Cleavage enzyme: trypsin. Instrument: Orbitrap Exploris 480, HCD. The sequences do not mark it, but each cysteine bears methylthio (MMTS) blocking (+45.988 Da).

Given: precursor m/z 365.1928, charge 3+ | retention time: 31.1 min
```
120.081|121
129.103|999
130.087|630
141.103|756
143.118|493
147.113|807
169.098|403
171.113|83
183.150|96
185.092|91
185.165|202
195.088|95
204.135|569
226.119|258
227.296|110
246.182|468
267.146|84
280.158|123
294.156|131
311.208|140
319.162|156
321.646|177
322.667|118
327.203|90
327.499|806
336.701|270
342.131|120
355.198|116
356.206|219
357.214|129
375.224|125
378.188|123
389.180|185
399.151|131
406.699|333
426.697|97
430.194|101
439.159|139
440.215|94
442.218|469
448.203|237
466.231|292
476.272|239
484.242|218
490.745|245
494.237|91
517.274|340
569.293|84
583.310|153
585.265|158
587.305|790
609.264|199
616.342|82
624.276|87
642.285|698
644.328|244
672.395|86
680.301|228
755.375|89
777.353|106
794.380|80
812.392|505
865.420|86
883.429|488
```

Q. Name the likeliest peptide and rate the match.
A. IPAGIGHEDGK (0.99)

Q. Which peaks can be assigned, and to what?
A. {"y(1)": 147.113, "y(2)": 204.135, "y(3)": 319.162, "y(4)": 448.203, "y(5)": 585.265, "y(6)": 642.285, "y(6)^2+": 321.646, "y(7)": 755.375, "y(7)^2+": 378.188, "y(8)": 812.392, "y(8)^2+": 406.699, "y(9)": 883.429, "y(9)^2+": 442.218, "y(10)^2+": 490.745, "y(10)^3+": 327.499, "y(1)-18": 129.103, "y(1)-17": 130.087, "y(4)-18": 430.194, "y(6)-18": 624.276, "y(8)-18": 794.380, "y(9)-18": 865.420, "a(2)": 183.150, "internal PAG": 226.119, "internal GHED": 439.159}